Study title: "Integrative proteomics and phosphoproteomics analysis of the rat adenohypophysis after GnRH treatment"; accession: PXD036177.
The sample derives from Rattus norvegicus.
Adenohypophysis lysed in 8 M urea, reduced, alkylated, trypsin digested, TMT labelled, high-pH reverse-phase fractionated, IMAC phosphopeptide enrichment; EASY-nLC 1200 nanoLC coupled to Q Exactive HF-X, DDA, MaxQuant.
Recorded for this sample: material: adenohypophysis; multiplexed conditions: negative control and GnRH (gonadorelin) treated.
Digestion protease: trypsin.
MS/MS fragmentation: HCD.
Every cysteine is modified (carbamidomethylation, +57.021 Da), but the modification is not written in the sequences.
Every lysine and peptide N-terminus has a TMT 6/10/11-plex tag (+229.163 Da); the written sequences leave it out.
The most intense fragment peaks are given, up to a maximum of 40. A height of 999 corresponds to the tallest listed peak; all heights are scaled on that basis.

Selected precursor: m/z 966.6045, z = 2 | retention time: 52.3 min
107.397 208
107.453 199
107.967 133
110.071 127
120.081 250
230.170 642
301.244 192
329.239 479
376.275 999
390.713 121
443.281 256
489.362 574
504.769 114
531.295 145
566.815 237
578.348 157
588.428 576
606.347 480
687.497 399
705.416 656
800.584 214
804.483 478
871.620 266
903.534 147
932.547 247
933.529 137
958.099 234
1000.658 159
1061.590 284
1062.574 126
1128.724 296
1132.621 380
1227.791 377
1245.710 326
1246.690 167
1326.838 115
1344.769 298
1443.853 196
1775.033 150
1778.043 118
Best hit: VNYVVQEAIVVIK
Chance of being right: 99%
Mods: only the fixed ones
Formula: C85[13C]8H156N18[15N]2O23
Error: +4.3 ppm
Intensity explained: 80%
Protein match: AP-1 complex subunit beta-1 (Ap1b1, P52303)
Species: Rattus norvegicus
Precursor neutral mass: 1931.194 Da
Ions assigned: 376.28 y1; 489.36 y2; 588.43 y3; 687.50 y4; 800.58 y5; 871.62 y6; 1000.66 y7; 1128.72 y8; 1227.79 y9; 1326.84 y10; 329.24 b1; 443.28 b2; 606.35 b3; 705.42 b4; 804.48 b5; 932.55 b6; 1061.59 b7; 1132.62 b8; 1245.71 b9; 1344.77 b10; 1443.85 b11; 301.24 a1; 578.35 a3; 958.10 precursor-NH3++; 230.17 tag ion